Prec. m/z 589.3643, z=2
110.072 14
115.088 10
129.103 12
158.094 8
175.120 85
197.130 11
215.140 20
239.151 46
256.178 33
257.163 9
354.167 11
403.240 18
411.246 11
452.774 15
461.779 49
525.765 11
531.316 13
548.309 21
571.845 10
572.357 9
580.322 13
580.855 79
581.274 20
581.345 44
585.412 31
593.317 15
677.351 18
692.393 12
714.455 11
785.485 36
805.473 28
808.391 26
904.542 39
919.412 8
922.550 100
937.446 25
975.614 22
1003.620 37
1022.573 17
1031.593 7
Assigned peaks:
mz,ion
922.550,y8
175.120,y1
580.855,prec-NH3++
461.779,y8++
239.151,b2-NH3
904.542,b8
1003.620,b9
785.485,y7
256.178,b2
585.412,y5
805.473,b7
975.614,a9
403.240,b7++
593.317,b5
452.774,b8++
110.072,Imm-H
531.316,y9-NH3++
692.393,b6
714.455,y6
257.163,y2-NH3
158.094,y1-NH3
Plausible peptides:
  VRHAEVIVVR [0.99]
PTMs: none; Elemental formula: C52H92N18O13; Precursor error: +4.2 ppm; Bond coverage: 8 of 9; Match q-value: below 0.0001; Residues the ladder does not order: V1-R2

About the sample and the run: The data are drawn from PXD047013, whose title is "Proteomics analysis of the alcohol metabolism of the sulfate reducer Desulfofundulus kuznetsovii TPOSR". Sample organism: Desulfofundulus sp. TPOSR. Digestion of the proteins employed trypsin. Precursors were fragmented using HCD; instrument: Orbitrap Exploris 480.